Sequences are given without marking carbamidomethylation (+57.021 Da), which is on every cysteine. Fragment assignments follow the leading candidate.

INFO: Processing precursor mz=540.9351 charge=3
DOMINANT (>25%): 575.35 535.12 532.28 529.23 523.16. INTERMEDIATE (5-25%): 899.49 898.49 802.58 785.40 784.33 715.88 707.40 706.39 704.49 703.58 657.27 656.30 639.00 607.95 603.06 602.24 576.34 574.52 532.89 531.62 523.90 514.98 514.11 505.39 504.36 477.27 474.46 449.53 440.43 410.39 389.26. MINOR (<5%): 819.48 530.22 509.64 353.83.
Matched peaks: y3 at 389.26, y4 at 504.36, y5 at 575.35, y6 at 706.39, y7 at 819.48, y7++ at 410.39, y8++ at 474.46, y10++ at 574.52, y11++ at 639.00, y12++ at 703.58, b9++ at 523.90, b6-H2O at 656.30, b7-H2O at 784.33, b7-NH3 at 785.40, b8-NH3 at 898.49, b9-H2O++ at 514.98, b11-H2O++ at 607.95, parent-H2O+++ at 535.12, y5 isotope at 576.34, y6 isotope at 707.40, b8-NH3 isotope at 899.49
Peptide matches:
1) QSEEAEKLMADTLR (99%)
PTMs: none
Calculated monoisotopic mass: 1619.7825 Da
Precursor mass error: +0.6 ppm
Cleavages seen: 9 of 13
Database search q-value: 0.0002
From protein: Uncharacterized protein (CHLRE_01g001100v5, A0A2K3E4N7)
Residues: 490-503
Neutral mass: 1619.783 Da
Order taken from the database: Q1-S2, A5-E6, T12-R14

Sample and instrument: Sample: Chlamydomonas reinhardtii. Conditions of this sample: run type: fraction series; strain: UTEX 2337 (cell wall-less); material: whole cells; extract: nuclear extract (CelLytic PN kit); method: size exclusion fractionation (BioSep-SEC-s4000), Orbitrap Fusion; fraction: 27. The protein sample was treated with trypsin for digestion. The fragment scans are low resolution (about ±0.5 m/z).